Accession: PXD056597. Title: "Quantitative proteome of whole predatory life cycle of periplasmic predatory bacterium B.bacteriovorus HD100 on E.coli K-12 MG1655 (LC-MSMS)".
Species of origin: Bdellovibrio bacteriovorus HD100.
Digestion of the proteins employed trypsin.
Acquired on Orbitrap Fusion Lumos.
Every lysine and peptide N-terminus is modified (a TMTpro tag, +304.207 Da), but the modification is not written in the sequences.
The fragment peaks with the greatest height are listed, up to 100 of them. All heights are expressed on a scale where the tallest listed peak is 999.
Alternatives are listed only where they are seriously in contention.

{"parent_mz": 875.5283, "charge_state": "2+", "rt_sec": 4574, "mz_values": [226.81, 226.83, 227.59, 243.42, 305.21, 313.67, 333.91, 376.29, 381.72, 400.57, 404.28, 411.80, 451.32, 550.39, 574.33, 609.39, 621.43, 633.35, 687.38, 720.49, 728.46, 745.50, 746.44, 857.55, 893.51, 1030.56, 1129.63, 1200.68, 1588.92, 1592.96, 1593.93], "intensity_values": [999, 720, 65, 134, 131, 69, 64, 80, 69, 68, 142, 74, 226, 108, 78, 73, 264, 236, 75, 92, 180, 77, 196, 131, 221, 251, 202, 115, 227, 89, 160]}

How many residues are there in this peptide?
Residue count: 10.

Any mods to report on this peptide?
None.

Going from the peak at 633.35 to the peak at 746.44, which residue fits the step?
Gap of 113.09 observed, consistent with residue mass 113.08 for leucine or isoleucine (L/I).

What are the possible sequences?
VNDLFHVAVK 99%

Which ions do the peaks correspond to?
621.43	y3
1030.56	b6
633.35	b3
451.32	y1
893.51	b5
1129.63	b7
746.44	b4
404.28	b1
857.55	y5
305.21	tag ion
1200.68	b8
550.39	y2
720.49	y4
376.29	a1